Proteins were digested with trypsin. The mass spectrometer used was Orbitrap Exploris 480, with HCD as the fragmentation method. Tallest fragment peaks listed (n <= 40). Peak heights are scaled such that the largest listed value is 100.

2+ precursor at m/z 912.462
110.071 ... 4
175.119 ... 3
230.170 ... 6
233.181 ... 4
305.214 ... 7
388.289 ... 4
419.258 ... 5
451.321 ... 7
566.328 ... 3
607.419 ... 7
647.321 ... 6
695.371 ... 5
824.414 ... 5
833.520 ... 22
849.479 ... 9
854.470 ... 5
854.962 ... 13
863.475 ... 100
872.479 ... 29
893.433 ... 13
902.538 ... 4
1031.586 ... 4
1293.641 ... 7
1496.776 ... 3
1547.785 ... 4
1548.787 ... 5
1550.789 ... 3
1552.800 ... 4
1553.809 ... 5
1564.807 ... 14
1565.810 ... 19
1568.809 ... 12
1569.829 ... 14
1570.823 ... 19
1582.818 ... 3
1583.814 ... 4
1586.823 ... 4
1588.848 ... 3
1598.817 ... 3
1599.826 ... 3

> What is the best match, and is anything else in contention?
(tmtpro)-NFEES(ph)PERK(tmtpro)
Probability correct: 0.99
Alternatives: none close

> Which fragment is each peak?
precursor-H3PO4²⁺ (863.48) | y4 (833.52) | b5-H3PO4 (893.43) | tag ion (305.21) | y2 (607.42) | y1 (451.32) | b1 (419.26) | b4 (824.41) | b3 (695.37) | y5-H3PO4 (902.54) | y6-H3PO4 (1031.59) | b2 (566.33)

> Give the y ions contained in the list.
y1, y2 and y4.

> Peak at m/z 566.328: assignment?
It is b2 at m/z 566.328: the first 2 residues (NF), charge 1+.

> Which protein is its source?
Protein lin-54 homolog (LIN54, Q6MZP7), residues 631 to 639.

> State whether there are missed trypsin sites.
It contains 1, located after R8.